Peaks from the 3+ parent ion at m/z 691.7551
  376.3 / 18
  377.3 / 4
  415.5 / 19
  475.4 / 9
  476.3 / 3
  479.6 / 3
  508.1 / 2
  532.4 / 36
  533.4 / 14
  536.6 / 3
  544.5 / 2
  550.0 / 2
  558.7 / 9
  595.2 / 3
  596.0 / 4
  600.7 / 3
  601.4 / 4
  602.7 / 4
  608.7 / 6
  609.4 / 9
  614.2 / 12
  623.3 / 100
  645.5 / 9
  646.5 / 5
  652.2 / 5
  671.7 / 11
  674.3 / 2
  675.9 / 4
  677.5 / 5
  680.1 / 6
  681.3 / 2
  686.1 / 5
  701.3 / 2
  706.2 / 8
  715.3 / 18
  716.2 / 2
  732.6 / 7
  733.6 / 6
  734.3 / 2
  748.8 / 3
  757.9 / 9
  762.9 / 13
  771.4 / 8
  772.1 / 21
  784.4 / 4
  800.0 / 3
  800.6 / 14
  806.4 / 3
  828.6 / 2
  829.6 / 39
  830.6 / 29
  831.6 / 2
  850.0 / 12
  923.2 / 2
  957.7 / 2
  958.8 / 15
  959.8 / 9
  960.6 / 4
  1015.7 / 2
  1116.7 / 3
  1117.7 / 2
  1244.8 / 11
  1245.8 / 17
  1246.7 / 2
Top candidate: [+229.1629]-IRPTFIGTEPSLGVK[+229.1629], 99%
Mods: a TMT 6/10/11-plex tag on the N-terminus and a TMT 6/10/11-plex tag on K15
Formula: C90[13C]8H163N21[15N]2O25
Monoisotopic mass: 2072.2400 Da
Precursor error: +1.7 ppm
Bonds covered: 7 of 14
Protein: Branched-chain-amino-acid aminotransferase, cytosolic (BCAT1, P54687)
Residues: 162-176
Precursor neutral mass: 2072.243 Da
Order not fixed by the main ion series: I1-I6, G7-E9
Peak identities: 623.3 [b9 2+] | 829.6 [y6] | 532.4 [y3] | 415.5 [y6 2+] | 715.3 [b11 2+] | 376.3 [y1] | 533.4 [y3 isotope] | 850.0 [b14 2+] | 1244.8 [b9] | 671.7 [b10 2+] | 558.7 [b8 2+ or y9 2+] | 645.5 [y4] | 475.4 [y2] | 706.2 [b11-H2O 2+] | 771.4 [b12 2+] | 732.6 [y5] | 646.5 [y4 isotope] | 377.3 [y1 isotope] | 1116.7 [y9] | 800.0 [b13 2+] | 476.3 [y2 isotope] | 957.7 [b6] | 1117.7 [y9 isotope]

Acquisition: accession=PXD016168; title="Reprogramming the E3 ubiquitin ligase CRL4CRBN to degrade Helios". The sample analysed here came from Homo sapiens. Recorded for this sample: run type: fraction series; strain: Jurkat; material: cells; health: T-cell acute lymphoblastic leukemia cell line; time: 4 hours; tmt channels: vehicle (DMSO) x3, ALV1 1 µM, ALV2 1 µM; fraction: 9. The digestion used trypsin. Spectra from Orbitrap Fusion Lumos, fragmentation method CID. Fragment m/z values are accurate only to about 0.5.